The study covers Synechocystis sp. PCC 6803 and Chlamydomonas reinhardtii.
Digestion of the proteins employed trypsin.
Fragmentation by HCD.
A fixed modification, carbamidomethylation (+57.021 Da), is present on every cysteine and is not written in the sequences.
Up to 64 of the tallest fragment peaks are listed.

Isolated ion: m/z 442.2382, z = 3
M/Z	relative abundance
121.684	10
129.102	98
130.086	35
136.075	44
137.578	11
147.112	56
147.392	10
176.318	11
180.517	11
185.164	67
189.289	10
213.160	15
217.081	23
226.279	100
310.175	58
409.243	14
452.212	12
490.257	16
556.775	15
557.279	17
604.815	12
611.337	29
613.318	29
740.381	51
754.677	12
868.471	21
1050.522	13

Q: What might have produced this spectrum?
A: VLDEKETTVYK, 99%

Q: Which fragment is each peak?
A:
y_1-H2O	129.102
y_1-NH3	130.086
Y immonium	136.075
y_1	147.112
a_2	185.164
b_2	213.160
y_2	310.175
y_3	409.243
y_8-H2O^2	490.257
y_9^2	556.775
y_9^2 isotope	557.279
y_5	611.337
y_10^2	613.318
y_6	740.381
y_7	868.471

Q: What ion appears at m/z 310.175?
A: The peak at m/z 310.175 comes from y_2, that is, the last 2 residues (YK), charge 1+.

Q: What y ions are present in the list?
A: y1, y2, y3, y5, y6, y7, y9 and y10.

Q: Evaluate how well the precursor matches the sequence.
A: Calculated m/z 442.2380 implies an error of +0.4 ppm.